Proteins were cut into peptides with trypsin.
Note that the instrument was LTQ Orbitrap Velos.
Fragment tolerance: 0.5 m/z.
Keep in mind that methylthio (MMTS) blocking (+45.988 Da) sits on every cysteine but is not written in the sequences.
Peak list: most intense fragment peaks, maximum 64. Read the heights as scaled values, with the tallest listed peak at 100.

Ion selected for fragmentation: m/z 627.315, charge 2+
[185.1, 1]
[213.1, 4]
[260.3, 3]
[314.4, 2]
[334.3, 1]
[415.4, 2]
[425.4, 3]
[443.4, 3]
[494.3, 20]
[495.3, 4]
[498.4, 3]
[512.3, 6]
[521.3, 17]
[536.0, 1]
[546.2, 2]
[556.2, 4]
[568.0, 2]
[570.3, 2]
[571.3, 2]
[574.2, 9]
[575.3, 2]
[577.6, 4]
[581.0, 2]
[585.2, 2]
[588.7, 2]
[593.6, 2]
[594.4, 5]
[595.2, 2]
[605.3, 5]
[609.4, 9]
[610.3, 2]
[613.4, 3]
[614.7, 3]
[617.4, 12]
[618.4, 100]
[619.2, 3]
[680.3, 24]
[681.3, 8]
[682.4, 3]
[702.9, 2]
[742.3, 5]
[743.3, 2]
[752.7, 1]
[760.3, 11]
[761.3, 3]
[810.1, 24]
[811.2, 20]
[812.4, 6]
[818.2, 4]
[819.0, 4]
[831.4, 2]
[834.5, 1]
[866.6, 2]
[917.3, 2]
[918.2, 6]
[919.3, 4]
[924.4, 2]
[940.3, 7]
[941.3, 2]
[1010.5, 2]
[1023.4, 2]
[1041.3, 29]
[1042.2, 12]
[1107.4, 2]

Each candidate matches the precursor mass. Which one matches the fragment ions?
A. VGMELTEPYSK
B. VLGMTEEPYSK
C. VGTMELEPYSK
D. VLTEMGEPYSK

Candidate D: VLTEMGEPYSK.

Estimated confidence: good, 90%
Peak annotations: 213.1 (b2) | 494.3 (y4) | 495.3 (y4+i) | 521.3 (y9^2) | 556.2 (b5-H2O) | 574.2 (b5) | 575.3 (b5+i) | 577.6 (y10^2) | 605.3 (y5-H2O) | 613.4 (b6-H2O) | 618.4 (parent-H2O^2) | 680.3 (y6) | 681.3 (y6+i) | 742.3 (b7-H2O) | 743.3 (b7-H2O+i) | 760.3 (b7) | 761.3 (b7+i) | 940.3 (y8) | 941.3 (y8+i) | 1023.4 (y9-H2O) | 1041.3 (y9) | 1042.2 (y9+i) | 1107.4 (b10)